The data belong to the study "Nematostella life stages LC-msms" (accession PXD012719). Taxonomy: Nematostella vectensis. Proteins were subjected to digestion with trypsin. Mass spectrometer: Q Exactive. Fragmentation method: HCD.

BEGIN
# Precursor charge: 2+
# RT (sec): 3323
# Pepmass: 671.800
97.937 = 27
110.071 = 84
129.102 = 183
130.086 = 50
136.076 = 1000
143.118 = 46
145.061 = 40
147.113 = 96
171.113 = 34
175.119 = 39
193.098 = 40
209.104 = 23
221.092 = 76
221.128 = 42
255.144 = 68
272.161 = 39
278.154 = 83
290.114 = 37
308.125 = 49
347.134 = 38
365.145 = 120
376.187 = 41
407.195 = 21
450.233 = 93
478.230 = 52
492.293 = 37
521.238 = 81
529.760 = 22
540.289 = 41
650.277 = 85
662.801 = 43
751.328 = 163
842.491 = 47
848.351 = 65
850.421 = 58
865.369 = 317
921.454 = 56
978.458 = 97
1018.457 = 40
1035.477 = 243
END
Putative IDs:
1) SGYGLNTENEMK (99%)
Chemical formula: C55H87N15O22S
Matched intensity: 84%
Bonds covered: 10 of 11
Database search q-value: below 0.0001
Protein's organism: Nematostella vectensis
Order not shown by the fragments: S1-G2
Explained peaks:
* 136.076 = imm(Y)
* 865.369 = y7
* 1035.477 = y9
* 129.102 = y1-H2O
* 751.328 = y6
* 365.145 = b4
* 978.458 = y8
* 147.113 = y1
* 450.233 = a5
* 650.277 = y5
* 278.154 = y2
* 521.238 = y4
* 221.092 = int GY
* 848.351 = y7-NH3
* 478.230 = b5
* 130.086 = y1-NH3
* 308.125 = b3
* 143.118 = int GL-CO
* 662.801 = p-H2O++
* 193.098 = int GY-CO
* 145.061 = b2
* 1018.457 = y9-NH3
* 347.134 = b4-H2O
* 290.114 = b3-H2O
* 171.113 = int GL
* 407.195 = y3